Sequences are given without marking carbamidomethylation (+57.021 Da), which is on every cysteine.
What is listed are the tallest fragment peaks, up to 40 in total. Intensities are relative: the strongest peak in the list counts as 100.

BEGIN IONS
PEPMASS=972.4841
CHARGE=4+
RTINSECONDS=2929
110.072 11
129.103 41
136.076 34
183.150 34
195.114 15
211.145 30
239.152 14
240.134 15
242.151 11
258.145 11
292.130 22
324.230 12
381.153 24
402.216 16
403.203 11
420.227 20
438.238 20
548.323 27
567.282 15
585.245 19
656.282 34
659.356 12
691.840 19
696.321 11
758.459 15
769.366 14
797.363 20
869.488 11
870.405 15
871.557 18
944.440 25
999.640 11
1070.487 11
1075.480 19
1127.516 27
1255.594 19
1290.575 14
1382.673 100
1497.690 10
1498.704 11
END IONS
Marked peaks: imm(H) = 110.072, y1-H2O = 129.103, imm(Y) = 136.076, int. PI-CO = 183.150, int. PP = 195.114, int. PI = 211.145, int. IQ = 242.151, y2-NH3 = 258.145, int. YQ = 292.130, int. PII = 324.230, int. HQD = 381.153, b3-H2O = 402.216, b3-NH3 = 403.203, b3 = 420.227, y3 = 438.238, b4 = 548.323, y4 = 567.282, y11²⁺ = 691.840, y5 = 696.321, b6 = 758.459, y6 = 797.363, y7 = 944.440, y8 = 1075.480, y11 = 1382.673, y12 = 1497.690, y12 isotope = 1498.704
Match: KYQKPIIQSEYGAETIAGFHQDPPLMFTEEYQK
Posterior probability: 90%
PTMs: none; Molecular formula: C178H264N42O54S; Calculated monoisotopic mass: 3885.8924 Da; Precursor error: +3.8 ppm; Explained intensity: 72%; Bonds covered: 11 of 32; From protein: Beta-glucuronidase (GUSB, P08236); Residues the ladder does not order: K1-Q3, P5-I6, I7-Q21, P23-L25, Y31-K33

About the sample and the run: Taxonomy: Homo sapiens. Enzyme: trypsin. Fragmentation by HCD.